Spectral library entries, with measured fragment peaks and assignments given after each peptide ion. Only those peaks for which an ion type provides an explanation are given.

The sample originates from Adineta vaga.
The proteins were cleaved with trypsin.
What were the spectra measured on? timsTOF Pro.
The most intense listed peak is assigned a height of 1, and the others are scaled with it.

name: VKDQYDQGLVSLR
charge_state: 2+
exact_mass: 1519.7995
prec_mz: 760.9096
peaks:
  343.197: 0.04  # b3
  375.236: 0.04  # y3
  454.227: 0.01  # b4-NH3
  457.277: 0.01  # y4-NH3
  471.255: 0.01  # b4
  474.305: 0.03  # y4
  644.407: 0.04  # y6
  749.349: 0.03  # b6
  754.448: 0.01  # y7-H2O
  772.467: 0.10  # y7
  877.406: 0.01  # b7
  887.496: 0.07  # y8
  1050.560: 0.06  # y9
  1178.614: 0.04  # y10
  1293.645: 0.11  # y11
  1404.714: 0.02  # y12-NH3
  1421.742: 0.12  # y12
  1520.811: 1.00  # prec
How sure: high, 99%

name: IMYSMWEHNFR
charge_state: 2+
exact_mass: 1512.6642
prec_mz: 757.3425
peaks:
  217.138: 0.03  # a2
  245.132: 0.05  # b2
  251.104: 0.02  # int. YS
  322.189: 0.02  # y2
  364.133: 0.03  # int. MYS-H2O
  382.145: 0.03  # int. MYS
  405.163: 0.01  # int. SMW
  408.197: 0.04  # b3
  419.206: 0.02  # y3-NH3
  436.231: 0.08  # y3
  467.232: 0.01  # a4
  477.216: 0.05  # b4-H2O
  495.228: 0.05  # b4
  544.741: 0.02  # y8-H2O^2
  556.263: 0.03  # y4-NH3
  573.290: 0.23  # y4
  608.257: 0.01  # b5-H2O
  691.790: 0.02  # y10-H2O^2
  702.332: 0.32  # y5
  812.343: 0.02  # b6
  888.410: 0.41  # y6
  941.386: 0.03  # b7
  1019.451: 0.24  # y7
  1050.457: 0.01  # a8
  1078.440: 0.03  # b8
  1088.480: 0.03  # y8-H2O
  1106.482: 0.32  # y8
  1251.531: 0.08  # y9-H2O
  1269.549: 0.69  # y9
  1400.590: 0.34  # y10
  1513.673: 1.00  # prec
How sure: high, 99%

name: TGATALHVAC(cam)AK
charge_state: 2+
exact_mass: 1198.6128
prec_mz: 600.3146
peaks:
  313.152: 0.17  # b4-H2O
  322.189: 0.04  # int. ALH
  331.161: 0.03  # b4
  350.218: 0.03  # int. LHV
  378.183: 0.13  # y3
  384.187: 0.09  # b5-H2O
  402.200: 0.10  # b5
  421.256: 0.06  # int. ALHV
  435.236: 0.08  # y8^2
  449.220: 0.25  # y4
  497.276: 0.07  # b6-H2O
  515.281: 0.09  # b6
  521.281: 0.10  # y10^2
  548.286: 0.52  # y5
  591.310: 0.14  # prec-H2O^2
  624.345: 0.14  # a7
  634.324: 0.04  # b7-H2O
  652.342: 0.18  # b7
  685.345: 0.82  # y6
  723.414: 0.03  # a8
  733.403: 0.03  # b8-H2O
  751.411: 0.12  # b8
  798.427: 0.41  # y7
  822.444: 0.04  # b9
  869.467: 0.29  # y8
  964.473: 0.04  # b10-H2O
  970.514: 0.38  # y9
  982.476: 0.06  # b10
  1053.508: 0.03  # b11
  1098.567: 0.22  # y11
  1199.619: 1.00  # prec
How sure: high, 99%

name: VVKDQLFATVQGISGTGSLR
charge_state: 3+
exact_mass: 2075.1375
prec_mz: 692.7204
peaks:
  329.180: 0.03  # int. TVQ
  432.260: 0.05  # y4
  501.783: 0.07  # b9^2
  533.304: 0.06  # y5
  551.320: 0.03  # b10^2
  553.300: 0.02  # b5-NH3
  570.328: 0.04  # b5
  590.327: 0.48  # y6
  655.412: 0.03  # a6
  659.348: 0.08  # y7-H2O
  677.359: 1.00  # y7
  683.409: 0.19  # b6
  790.442: 0.21  # y8
  830.478: 0.14  # b7
  847.463: 0.81  # y9
  901.517: 0.14  # b8
  957.511: 0.11  # y10-H2O
  958.503: 0.17  # y10-NH3
  974.563: 0.08  # a9
  975.524: 0.47  # y10
  984.554: 0.35  # b9-H2O
  1002.564: 0.17  # b9
  1073.642: 0.03  # a10
  1074.592: 0.09  # y11
  1083.620: 0.17  # b10-H2O
  1101.632: 0.11  # b10
  1211.688: 0.04  # b11-H2O
  1286.708: 0.14  # b12
  1861.000: 0.03  # y18-NH3
  1878.010: 0.08  # y18
How sure: high, 99%